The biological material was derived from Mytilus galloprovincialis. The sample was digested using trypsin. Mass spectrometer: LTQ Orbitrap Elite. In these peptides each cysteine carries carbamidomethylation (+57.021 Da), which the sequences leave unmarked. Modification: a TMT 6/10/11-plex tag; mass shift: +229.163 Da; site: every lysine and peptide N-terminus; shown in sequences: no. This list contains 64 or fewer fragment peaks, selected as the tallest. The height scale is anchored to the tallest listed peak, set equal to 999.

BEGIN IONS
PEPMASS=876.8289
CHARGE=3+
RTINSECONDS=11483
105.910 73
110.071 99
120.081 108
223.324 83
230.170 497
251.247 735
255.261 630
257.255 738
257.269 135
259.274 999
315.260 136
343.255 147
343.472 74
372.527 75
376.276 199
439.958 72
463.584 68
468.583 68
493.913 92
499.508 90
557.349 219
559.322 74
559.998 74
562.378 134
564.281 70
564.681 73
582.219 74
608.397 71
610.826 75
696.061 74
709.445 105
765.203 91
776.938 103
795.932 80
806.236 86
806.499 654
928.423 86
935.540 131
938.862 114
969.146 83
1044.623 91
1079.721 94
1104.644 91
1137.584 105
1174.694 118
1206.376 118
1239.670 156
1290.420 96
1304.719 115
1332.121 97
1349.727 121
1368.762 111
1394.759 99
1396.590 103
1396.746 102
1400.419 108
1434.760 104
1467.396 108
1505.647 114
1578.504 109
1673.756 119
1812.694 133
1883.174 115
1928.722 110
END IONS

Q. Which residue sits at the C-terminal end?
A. K, lysine.

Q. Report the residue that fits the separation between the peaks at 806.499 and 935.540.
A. The residue matching the gap of 129.041 is glutamate (E), residue mass 129.043.

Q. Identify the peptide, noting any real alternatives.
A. IVDMKEYGIWEPFSVK [high]

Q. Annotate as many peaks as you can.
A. 376.28 [y1], 562.38 [y3], 709.45 [y4], 806.50 [y5], 935.54 [y6], 343.26 [b1], 557.35 [b3], 1174.69 [b6], 315.26 [a1], 120.08 [immonium F], 230.17 [intact tag]

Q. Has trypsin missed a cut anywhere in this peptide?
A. Missed cleavage count: 1; located after K5.

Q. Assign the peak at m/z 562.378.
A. The ion at m/z 562.378 is y3, corresponding to the last 3 residues (SVK), charge 1+.